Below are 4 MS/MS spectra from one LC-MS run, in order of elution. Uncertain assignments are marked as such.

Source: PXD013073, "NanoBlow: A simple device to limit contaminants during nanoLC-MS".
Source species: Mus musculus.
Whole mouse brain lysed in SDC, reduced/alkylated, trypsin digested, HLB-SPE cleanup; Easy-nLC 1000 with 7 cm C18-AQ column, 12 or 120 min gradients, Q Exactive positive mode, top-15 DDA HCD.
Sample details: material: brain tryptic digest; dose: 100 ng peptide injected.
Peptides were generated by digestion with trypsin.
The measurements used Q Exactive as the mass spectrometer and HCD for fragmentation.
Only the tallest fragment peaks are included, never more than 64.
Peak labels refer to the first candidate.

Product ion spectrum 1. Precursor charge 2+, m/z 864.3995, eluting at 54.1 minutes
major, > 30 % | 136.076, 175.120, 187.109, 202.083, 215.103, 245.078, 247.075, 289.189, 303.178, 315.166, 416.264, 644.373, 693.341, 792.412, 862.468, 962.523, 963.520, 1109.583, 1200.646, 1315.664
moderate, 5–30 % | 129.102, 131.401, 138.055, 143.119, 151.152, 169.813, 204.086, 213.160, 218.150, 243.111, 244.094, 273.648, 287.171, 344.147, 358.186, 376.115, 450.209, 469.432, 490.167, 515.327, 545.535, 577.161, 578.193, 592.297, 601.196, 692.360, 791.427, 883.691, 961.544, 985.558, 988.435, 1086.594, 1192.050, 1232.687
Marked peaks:
129.102 y1-H2O
218.150 y2
247.075 b2
289.189 y3
376.115 b3
490.167 b4
592.297 y6
601.196 b5-H2O
693.341 y7
792.412 y8
962.523 y10
963.520 y10 M+1
1109.583 y11
Hits:
- MDENEFVAVTSTN[Deamidated]AAK 90%
Theoretical neutral mass: 1726.7720 Da; Species: Mus musculus

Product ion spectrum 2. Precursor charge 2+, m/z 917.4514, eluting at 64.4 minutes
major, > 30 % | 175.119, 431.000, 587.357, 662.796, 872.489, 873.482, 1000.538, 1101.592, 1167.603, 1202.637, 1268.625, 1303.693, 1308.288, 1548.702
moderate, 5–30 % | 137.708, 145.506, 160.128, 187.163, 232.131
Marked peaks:
175.119 y1
587.357 y5
872.489 y8
1000.538 y9
1101.592 y10
1202.637 y11
1303.693 y12
Hits:
- AGTDGETTTQGLDGLLER 90%
Theoretical neutral mass: 1832.8752 Da; Species: Mus musculus

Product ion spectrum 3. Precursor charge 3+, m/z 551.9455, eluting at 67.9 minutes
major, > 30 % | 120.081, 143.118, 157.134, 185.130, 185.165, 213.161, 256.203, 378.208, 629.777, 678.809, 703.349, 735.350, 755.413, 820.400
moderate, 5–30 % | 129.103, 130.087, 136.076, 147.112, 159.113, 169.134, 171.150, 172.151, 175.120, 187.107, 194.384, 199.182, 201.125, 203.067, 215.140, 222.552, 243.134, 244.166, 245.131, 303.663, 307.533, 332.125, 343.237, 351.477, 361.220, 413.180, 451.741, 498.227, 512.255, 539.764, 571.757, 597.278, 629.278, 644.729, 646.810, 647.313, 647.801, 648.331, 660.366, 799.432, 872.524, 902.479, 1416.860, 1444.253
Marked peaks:
157.134 a2
175.120 y1
185.130 b2
361.220 y3
498.227 y4
539.764 y10-CH4SO^2
571.757 y10^2
597.278 y11-CH4SO^2
629.278 y11^2
629.777 y11^2 M+1
646.810 y12-CH4SO^2
647.313 y12-CH4SO^2 M+1
678.809 y12^2
703.349 y13-CH4SO^2
735.350 y13^2
Hits:
- AILVDLEPGTM[Oxidation]DSVR with a sodium ion in place of a proton (+21.982 Da); the site is not settled 45%
- AILVDLEP[Oxidation]GTMDSVR + a sodium ion in place of a proton (+21.982 Da) (site open) 40%
Localization is not certain.

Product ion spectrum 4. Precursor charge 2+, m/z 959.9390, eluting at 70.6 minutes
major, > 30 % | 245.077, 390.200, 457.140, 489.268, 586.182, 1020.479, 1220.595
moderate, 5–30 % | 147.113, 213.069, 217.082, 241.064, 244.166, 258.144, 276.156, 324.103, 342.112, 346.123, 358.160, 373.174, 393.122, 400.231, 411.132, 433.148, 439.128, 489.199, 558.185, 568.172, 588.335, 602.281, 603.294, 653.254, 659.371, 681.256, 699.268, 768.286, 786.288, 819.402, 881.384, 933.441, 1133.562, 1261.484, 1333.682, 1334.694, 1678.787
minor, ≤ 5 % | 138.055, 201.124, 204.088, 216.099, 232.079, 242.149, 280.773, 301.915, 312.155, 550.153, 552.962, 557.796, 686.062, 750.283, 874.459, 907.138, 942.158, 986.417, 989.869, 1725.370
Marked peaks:
147.113 y1
201.124 LS internal
213.069 a2
217.082 TD internal
241.064 b2
245.077 DE internal
258.144 y2-H2O
276.156 y2
324.103 b3-H2O
342.112 b3
346.123 TDE internal
358.160 DEL internal
373.174 y3-NH3
390.200 y3
433.148 SNC[Carbamidomethyl]A internal
439.128 b4-H2O
457.140 b4
489.268 y4
558.185 a5
568.172 b5-H2O
586.182 b5
588.335 y5
602.281 y11-NH3^2
659.371 y6
681.256 b6-H2O
699.268 b6
768.286 b7-H2O
819.402 y7
933.441 y8
986.417 b9
1020.479 y9
1133.562 y10
1220.595 y11
1333.682 y12
1334.694 y12 M+1
1678.787 y15
Hits:
- C[Pyro-carbamidomethyl]PTDELSLSNC[Carbamidomethyl]AVVNEK 75%